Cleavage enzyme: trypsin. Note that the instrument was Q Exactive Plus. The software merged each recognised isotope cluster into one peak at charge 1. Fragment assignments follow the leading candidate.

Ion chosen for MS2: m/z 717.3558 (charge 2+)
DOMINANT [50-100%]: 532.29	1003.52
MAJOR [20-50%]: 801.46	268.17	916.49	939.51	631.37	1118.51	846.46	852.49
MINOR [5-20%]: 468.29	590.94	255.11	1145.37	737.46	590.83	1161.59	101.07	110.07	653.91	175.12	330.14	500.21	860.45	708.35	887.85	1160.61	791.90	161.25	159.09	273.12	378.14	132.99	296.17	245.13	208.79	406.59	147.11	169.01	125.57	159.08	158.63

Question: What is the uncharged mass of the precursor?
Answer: Take the m/z, subtract 1.00728, multiply what remains by 2, and you get 1432.697 Da.

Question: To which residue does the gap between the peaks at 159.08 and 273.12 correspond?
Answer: Taking the difference yields 114.04, in agreement with asparagine (N), residue mass 114.04.

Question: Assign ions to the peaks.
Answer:
y1	175.12
y4	532.29
y5	631.37
y7	801.46
y8	916.49
y9	1003.52
y11	1161.59
b2	159.08
b3	273.12
b4	330.14
y4-CH4SO	468.29
y7-CH4SO	737.46
y8-CH4SO	852.49
b3-H2O	255.11
b6-H2O	500.21
precursor-H2O^2	708.35

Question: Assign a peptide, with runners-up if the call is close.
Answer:
#1 GTNGTSN(deam)GIVPM(ox)LR [firm]